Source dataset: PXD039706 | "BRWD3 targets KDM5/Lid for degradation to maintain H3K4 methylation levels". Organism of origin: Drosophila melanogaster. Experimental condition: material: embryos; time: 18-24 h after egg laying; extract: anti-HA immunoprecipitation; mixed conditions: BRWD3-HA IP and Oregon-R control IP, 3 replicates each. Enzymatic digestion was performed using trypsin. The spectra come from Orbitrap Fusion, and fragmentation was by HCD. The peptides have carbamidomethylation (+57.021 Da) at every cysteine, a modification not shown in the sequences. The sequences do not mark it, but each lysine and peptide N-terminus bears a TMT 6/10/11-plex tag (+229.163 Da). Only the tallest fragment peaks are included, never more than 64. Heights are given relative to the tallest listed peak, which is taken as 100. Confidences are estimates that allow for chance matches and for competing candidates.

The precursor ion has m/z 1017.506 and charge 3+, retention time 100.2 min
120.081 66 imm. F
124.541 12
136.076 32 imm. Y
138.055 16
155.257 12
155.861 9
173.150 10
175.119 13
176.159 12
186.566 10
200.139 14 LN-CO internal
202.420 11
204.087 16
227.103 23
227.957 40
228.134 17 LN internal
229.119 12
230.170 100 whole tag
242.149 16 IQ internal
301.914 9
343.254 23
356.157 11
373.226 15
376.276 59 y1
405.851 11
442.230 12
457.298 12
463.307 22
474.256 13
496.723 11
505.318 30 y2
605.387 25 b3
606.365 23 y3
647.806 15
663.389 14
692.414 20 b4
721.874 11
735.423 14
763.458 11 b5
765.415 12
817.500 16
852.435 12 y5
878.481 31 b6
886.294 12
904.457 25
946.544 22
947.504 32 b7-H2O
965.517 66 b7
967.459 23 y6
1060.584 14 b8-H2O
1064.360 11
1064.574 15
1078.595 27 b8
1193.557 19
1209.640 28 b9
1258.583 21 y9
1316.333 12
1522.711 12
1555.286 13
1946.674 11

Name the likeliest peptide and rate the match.
VYLSADSLMLNIQDSGFDDMTEK
Confidence: 99%

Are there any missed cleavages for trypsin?
Missed sites: 0.

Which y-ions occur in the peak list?
y1, y2, y3, y5, y6 and y9.